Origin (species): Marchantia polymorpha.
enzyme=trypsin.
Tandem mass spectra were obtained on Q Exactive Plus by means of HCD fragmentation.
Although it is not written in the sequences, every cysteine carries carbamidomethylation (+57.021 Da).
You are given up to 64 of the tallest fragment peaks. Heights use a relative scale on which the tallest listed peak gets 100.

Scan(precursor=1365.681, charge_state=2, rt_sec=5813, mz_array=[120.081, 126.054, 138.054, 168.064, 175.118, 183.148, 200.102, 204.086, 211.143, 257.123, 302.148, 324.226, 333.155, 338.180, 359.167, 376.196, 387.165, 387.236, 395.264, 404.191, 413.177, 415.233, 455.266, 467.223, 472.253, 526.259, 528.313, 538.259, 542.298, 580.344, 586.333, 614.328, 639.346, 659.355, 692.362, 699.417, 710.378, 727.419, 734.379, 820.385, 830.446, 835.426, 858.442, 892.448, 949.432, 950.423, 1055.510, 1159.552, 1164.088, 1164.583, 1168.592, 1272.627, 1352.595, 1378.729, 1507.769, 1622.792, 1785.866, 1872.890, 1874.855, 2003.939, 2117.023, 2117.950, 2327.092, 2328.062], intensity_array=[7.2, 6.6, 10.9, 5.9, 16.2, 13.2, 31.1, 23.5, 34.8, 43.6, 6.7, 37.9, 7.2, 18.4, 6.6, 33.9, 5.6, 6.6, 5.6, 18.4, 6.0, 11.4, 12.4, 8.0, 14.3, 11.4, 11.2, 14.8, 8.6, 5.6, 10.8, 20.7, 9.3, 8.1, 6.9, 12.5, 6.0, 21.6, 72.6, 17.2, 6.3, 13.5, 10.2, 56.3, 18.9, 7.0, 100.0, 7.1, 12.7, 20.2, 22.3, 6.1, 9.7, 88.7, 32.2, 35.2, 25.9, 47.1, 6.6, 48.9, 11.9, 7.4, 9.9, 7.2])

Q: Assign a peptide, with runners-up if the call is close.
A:
1. AQGFPLIMSYDEPLIYGTPVAEYR | 99%

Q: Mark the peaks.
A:
imm. F 120.081
y1 175.118
int PL-28 183.148
b2 200.102
int PL 211.143
b3 257.123
int GFP 302.148
int PLI 324.226
int QGF 333.155
y2 338.180
a4 376.196
b4-17 387.165
b4 404.191
int GFPL 415.233
int PLIM 455.266
y3 467.223
y4 538.259
int PLIMS 542.298
a6 586.333
b6 614.328
b7-17 710.378
y6 734.379
y7 835.426
b8 858.442
y8 892.448
y9 1055.510
y20^2 1164.088
y20^2 13C 1164.583
y10 1168.592
y12 1378.729
y13 1507.769
y14 1622.792
y15 1785.866
y16 1872.890
y17 2003.939
y18 2117.023

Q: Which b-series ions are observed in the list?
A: b2, b3, b4, b6 and b8.

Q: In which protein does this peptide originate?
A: FAD dependent oxidoreductase domain-containing protein (AXG93_3545s1080, A0A176VVW4), residues 861 to 884; number of other genes with the same peptide: 1.

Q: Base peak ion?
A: The ion at m/z 1055.510 is y9, corresponding to the last 9 residues (YGTPVAEYR), charge 1+.

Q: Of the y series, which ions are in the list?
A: y1, y2, y3, y4, y6, y7, y8, y9, y10, y12, y13, y14, y15, y16, y17, y18 and y20.